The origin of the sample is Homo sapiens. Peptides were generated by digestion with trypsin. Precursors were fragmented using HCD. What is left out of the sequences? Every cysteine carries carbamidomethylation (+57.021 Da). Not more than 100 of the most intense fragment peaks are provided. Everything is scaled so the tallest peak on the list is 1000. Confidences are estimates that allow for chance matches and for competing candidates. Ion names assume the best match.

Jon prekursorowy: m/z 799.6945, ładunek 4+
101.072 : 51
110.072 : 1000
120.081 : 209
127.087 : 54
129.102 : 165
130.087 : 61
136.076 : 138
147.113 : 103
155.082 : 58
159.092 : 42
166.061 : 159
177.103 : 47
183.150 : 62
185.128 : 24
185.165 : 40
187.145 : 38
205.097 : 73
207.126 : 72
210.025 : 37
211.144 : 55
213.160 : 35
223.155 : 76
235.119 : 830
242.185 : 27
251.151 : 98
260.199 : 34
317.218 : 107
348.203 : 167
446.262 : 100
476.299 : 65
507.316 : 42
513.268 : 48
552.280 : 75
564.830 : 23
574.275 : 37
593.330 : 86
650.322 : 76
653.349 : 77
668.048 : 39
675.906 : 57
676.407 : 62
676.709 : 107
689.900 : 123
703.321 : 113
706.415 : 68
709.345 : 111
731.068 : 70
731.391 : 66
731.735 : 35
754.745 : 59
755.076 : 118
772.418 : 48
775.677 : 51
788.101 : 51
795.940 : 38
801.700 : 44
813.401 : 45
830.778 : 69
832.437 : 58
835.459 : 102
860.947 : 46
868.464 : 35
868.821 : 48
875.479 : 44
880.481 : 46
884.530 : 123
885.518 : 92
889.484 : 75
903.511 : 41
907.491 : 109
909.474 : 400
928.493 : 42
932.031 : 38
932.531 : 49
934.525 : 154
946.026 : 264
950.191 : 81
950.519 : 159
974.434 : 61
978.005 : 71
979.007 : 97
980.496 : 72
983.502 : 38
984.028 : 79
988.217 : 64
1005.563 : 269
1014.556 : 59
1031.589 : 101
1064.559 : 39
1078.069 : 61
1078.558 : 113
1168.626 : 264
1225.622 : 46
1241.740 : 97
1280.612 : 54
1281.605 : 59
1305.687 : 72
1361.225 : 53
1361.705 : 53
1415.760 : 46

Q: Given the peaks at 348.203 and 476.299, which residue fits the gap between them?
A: The spacing comes out at 128.096. That corresponds to lysine (K), residue mass 128.095.

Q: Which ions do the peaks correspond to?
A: {"147.113": "y1 +K", "260.199": "y2 +L", "317.218": "y3 +G", "446.262": "y4 +E", "593.330": "y5 +F", "706.415": "y6 +L", "835.459": "y7 +E", "934.525": "y8 +V", "1005.563": "y9 +A", "1168.626": "y10 +Y", "1305.687": "y11 +H", "653.349": "y11(2+)", "832.437": "y15(2+)", "860.947": "y16(2+) +G", "909.474": "y17(2+) +P", "978.005": "y18(2+) +H", "1078.069": "y20(2+) +SL", "907.491": "y25(3+)", "950.191": "y26(3+) +K", "235.119": "b2 +PH", "348.203": "b3 +I", "476.299": "b4 +K", "564.830": "b10(2+)", "1241.740": "b11 +L", "689.900": "b12(2+) +H", "889.484": "b17(2+)", "946.026": "b18(2+) +L", "1014.556": "b19(2+) +H", "676.709": "b19(3+)", "731.068": "b20(3+) +Y", "754.745": "b21(3+) +A", "830.778": "b23(3+) +VE", "868.464": "b24(3+) +L", "129.102": "y1-H2O", "130.087": "y1-NH3", "242.185": "y2-H2O", "1415.760": "y26-H2O(2+)", "880.481": "b17-H2O(2+)", "207.126": "a2", "127.087": "int(PG-CO)", "155.082": "int(PG)", "183.150": "int(PL-CO)", "185.128": "int(AL)", "211.144": "int(PL)", "223.155": "int(HI-CO)", "251.151": "int(HI)", "513.268": "int(PGSSAL)", "101.072": "Imm-Q", "110.072": "Imm-H", "120.081": "Imm-F", "136.076": "Imm-Y", "755.076": "b21(3+) iso1", "950.519": "y26(3+) iso1"}

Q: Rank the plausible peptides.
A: PHIKPLQNLSLHPGSSALHYAVELFEGLK (very strong, 99%)

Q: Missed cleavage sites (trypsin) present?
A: No.

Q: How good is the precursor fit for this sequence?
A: theoretical_mz=799.6883; error=+7.8 ppm.

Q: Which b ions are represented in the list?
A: b2, b3, b4, b10, b11, b12, b17, b18, b19, b20, b21, b23 and b24.

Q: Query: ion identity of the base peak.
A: At m/z 110.072 the ion is Imm-H, which denotes the immonium ion of histidine.